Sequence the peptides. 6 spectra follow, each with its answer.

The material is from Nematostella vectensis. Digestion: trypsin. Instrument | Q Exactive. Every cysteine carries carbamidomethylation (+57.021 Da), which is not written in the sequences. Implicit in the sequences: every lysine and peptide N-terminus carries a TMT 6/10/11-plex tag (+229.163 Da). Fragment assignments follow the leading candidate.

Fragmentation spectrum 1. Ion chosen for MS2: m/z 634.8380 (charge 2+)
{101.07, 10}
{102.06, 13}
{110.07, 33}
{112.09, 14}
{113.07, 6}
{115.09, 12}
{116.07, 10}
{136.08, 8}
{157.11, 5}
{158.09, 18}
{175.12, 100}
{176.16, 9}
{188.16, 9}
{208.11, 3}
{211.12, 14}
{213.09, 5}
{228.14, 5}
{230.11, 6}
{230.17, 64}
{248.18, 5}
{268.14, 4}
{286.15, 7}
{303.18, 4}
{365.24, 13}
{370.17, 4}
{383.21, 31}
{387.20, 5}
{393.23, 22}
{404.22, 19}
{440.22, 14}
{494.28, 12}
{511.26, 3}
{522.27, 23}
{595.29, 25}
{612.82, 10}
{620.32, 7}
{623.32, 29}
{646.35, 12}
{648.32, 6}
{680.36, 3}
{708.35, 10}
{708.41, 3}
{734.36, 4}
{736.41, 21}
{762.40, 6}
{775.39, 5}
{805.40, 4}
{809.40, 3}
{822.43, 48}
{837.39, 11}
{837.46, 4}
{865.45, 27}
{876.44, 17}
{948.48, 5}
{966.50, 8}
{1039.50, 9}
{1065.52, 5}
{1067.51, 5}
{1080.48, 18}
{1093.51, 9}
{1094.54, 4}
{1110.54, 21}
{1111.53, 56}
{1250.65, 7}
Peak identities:
m/z 175.12: y1 +R
m/z 303.18: y2 +Q
m/z 404.22: y3 +T
m/z 646.35: y5 +LE
m/z 775.39: y6 +E
m/z 876.44: y7 +T
m/z 393.23: b1 +Y
m/z 494.28: b2 +T
m/z 623.32: b3 +E
m/z 736.41: b4 +L
m/z 865.45: b5 +E
m/z 966.50: b6 +T
m/z 157.11: y1-H2O
m/z 158.09: y1-NH3
m/z 286.15: y2-NH3
m/z 387.20: y3-NH3
m/z 948.48: b6-H2O
m/z 365.24: a1
m/z 708.41: a4
m/z 837.46: a5
m/z 101.07: immonium Q
m/z 102.06: immonium E
m/z 112.09: immonium R-NH3
m/z 136.08: immonium Y
m/z 230.17: intact tag
First choice: YTELETQR
Estimated confidence: 99%
Not ruled out: none
Molecular formula: C52[13C]4H90N13[15N]O19
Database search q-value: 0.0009

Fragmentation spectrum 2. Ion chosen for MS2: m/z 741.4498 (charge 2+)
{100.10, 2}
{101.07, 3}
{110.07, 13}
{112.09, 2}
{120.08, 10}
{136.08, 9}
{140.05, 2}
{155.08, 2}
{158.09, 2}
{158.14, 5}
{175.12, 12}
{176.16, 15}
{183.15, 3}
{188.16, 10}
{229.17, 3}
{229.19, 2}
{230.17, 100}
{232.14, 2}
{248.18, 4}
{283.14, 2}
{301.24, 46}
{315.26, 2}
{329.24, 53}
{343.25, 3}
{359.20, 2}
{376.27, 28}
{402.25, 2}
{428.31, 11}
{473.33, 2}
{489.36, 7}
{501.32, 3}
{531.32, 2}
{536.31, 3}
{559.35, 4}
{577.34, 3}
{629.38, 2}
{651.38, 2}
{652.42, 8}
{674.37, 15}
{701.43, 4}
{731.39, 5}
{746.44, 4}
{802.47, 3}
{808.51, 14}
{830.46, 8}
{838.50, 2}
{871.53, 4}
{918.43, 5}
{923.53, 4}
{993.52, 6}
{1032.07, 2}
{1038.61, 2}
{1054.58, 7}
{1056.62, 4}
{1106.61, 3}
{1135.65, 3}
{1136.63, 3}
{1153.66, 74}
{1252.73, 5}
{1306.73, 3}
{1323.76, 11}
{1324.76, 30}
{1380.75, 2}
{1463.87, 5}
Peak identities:
m/z 376.27: y1 +K
m/z 489.36: y2 +I
m/z 652.42: y3 +Y
m/z 808.51: y5 +GV
m/z 923.53: y6 +D
m/z 1054.58: y7 +M
m/z 329.24: b1 +V
m/z 428.31: b2 +V
m/z 559.35: b3 +M
m/z 674.37: b4 +D
m/z 731.39: b5 +G
m/z 830.46: b6 +V
m/z 993.52: b7 +Y
m/z 1106.61: b8 +I
m/z 301.24: a1
m/z 802.47: a6
m/z 136.08: immonium Y
m/z 230.17: intact tag
First choice: VVMDGVYIK
Estimated confidence: 90%
Not ruled out: none
Molecular formula: C63[13C]8H118N12[15N]2O17S
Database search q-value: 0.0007

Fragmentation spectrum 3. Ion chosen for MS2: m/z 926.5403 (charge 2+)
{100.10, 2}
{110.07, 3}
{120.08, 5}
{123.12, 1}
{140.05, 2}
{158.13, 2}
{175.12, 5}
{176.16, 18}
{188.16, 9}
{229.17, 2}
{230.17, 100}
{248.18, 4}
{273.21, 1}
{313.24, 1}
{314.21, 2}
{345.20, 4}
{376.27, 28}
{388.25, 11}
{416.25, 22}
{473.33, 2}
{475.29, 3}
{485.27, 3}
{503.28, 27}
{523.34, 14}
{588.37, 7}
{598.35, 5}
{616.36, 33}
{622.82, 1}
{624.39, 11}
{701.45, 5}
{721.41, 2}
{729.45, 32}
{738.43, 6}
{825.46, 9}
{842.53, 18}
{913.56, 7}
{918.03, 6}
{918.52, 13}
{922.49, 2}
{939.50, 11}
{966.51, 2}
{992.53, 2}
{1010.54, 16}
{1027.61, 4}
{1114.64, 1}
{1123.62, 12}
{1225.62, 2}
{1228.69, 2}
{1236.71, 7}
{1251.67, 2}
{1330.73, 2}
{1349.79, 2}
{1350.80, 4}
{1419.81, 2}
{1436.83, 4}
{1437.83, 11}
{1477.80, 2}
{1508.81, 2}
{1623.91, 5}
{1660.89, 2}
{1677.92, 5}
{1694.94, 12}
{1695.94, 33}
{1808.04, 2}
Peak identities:
m/z 376.27: y1 +K
m/z 523.34: y2 +F
m/z 624.39: y3 +T
m/z 738.43: y4 +N
m/z 825.46: y5 +S
m/z 939.50: y6 +N
m/z 1010.54: y7 +A
m/z 1123.62: y8 +L
m/z 1236.71: y9 +L
m/z 1349.79: y10 +L
m/z 1436.83: y11 +S
m/z 416.25: b1 +W
m/z 503.28: b2 +S
m/z 616.36: b3 +L
m/z 729.45: b4 +L
m/z 842.53: b5 +L
m/z 913.56: b6 +A
m/z 1027.61: b7 +N
m/z 1114.64: b8 +S
m/z 1228.69: b9 +N
m/z 721.41: y4-NH3
m/z 992.53: y7-H2O
m/z 485.27: b2-H2O
m/z 598.35: b3-H2O
m/z 388.25: a1
m/z 475.29: a2
m/z 588.37: a3
m/z 701.45: a4
m/z 918.03: parent-NH3^2
m/z 314.21: int. SLL
m/z 120.08: immonium F
m/z 230.17: intact tag
First choice: WSLLLANSNTFK
Estimated confidence: 99%
Not ruled out: none
Molecular formula: C81[13C]8H140N18[15N]2O22
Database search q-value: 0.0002

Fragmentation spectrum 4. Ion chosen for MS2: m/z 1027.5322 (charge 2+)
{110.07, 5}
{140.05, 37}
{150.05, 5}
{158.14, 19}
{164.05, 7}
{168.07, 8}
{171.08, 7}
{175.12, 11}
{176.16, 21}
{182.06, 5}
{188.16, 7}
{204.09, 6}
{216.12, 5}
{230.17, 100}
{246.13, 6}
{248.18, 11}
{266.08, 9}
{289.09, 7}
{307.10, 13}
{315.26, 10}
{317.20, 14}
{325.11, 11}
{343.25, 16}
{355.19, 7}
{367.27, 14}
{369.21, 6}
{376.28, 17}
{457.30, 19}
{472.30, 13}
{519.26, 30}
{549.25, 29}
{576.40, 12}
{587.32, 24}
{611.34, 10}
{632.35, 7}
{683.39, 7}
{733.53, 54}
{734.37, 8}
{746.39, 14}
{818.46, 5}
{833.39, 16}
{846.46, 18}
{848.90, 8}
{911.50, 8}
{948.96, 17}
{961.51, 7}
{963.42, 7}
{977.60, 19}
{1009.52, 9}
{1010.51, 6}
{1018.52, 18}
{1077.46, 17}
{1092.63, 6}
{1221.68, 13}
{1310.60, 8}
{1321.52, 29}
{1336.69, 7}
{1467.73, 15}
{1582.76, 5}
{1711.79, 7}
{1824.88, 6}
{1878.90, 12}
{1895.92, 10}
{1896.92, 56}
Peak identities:
m/z 376.28: y1 +K
m/z 733.53: y2 +K
m/z 977.60: y4 +ED
m/z 1092.63: y5 +D
m/z 1221.68: y6 +E
m/z 611.34: y6^2
m/z 1336.69: y7 +D
m/z 1467.73: y8 +M
m/z 734.37: y8^2
m/z 1582.76: y9 +D
m/z 1711.79: y10 +E
m/z 343.25: b1 +I
m/z 472.30: b2 +E
m/z 587.32: b3 +D
m/z 833.39: b5 +MD
m/z 1077.46: b7 +ED
m/z 1321.52: b9 +ED
m/z 315.26: a1
m/z 1018.52: parent-H2O^2
m/z 230.17: intact tag
First choice: IEDMDEDEDKK
Estimated confidence: 99%
Not ruled out: none
Molecular formula: C78[13C]12H147N16[15N]3O32S
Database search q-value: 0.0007

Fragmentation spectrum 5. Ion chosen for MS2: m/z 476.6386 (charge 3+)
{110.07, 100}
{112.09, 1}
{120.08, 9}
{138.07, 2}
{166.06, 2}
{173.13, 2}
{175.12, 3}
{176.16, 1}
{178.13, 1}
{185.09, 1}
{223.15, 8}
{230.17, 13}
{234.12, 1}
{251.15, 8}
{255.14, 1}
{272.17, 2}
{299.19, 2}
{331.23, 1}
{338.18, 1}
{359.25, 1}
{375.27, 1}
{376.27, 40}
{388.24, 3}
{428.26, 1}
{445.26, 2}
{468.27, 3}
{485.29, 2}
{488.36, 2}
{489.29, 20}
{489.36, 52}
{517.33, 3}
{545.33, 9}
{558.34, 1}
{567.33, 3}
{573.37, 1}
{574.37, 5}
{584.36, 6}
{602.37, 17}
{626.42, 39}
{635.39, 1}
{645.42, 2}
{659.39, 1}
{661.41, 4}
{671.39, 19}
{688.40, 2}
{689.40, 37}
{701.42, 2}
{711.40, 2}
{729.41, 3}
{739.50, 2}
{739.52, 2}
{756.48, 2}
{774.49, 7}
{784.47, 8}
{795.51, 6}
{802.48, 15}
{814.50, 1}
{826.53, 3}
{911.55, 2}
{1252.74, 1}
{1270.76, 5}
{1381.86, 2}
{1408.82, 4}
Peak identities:
m/z 376.27: y1 +K
m/z 489.36: y2 +L
m/z 626.42: y3 +H
m/z 739.50: y4 +L
m/z 826.53: y5 +S
m/z 388.24: b2 +GT
m/z 489.29: b3 +T
m/z 602.37: b4 +I
m/z 689.40: b5 +S
m/z 802.48: b6 +L
m/z 359.25: y1-NH3
m/z 584.36: b4-H2O
m/z 671.39: b5-H2O
m/z 784.47: b6-H2O
m/z 574.37: a4
m/z 661.41: a5
m/z 774.49: a6
m/z 223.15: int. LH-CO
m/z 251.15: int. LH
m/z 338.18: int. SLH
m/z 110.07: immonium H
m/z 230.17: intact tag
First choice: GTTISLHLK
Estimated confidence: 99%
Not ruled out: none
Molecular formula: C59[13C]8H116N14[15N]2O17
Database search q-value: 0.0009

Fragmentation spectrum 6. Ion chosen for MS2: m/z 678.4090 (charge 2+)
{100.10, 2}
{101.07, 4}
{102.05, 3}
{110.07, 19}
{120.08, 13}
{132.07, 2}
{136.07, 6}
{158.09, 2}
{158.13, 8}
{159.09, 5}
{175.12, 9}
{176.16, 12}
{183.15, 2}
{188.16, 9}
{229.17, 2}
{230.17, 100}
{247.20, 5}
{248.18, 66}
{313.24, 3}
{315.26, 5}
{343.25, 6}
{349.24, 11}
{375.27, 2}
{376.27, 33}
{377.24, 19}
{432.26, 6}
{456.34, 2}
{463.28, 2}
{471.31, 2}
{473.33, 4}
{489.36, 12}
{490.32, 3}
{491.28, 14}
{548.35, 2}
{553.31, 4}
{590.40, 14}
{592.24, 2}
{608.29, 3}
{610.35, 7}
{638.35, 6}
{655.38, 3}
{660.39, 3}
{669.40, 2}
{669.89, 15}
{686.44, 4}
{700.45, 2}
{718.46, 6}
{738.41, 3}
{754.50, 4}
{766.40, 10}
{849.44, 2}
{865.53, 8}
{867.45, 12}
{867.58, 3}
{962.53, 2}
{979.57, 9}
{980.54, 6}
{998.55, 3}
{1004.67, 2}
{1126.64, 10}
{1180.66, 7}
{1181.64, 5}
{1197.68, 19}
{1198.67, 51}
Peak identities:
m/z 376.27: y1 +K
m/z 489.36: y2 +L
m/z 590.40: y3 +T
m/z 718.46: y4 +Q
m/z 865.53: y5 +F
m/z 979.57: y6 +N
m/z 377.24: b1 +F
m/z 491.28: b2 +N
m/z 638.35: b3 +F
m/z 766.40: b4 +Q
m/z 867.45: b5 +T
m/z 980.54: b6 +L
m/z 700.45: y4-H2O
m/z 849.44: b5-H2O
m/z 962.53: b6-H2O
m/z 349.24: a1
m/z 463.28: a2
m/z 610.35: a3
m/z 738.41: a4
m/z 669.40: parent-H2O^2
m/z 669.89: parent-NH3^2
m/z 101.07: immonium Q
m/z 120.08: immonium F
m/z 230.17: intact tag
First choice: FNFQTLK
Estimated confidence: 99%
Not ruled out: none
Molecular formula: C59[13C]8H104N12[15N]2O15
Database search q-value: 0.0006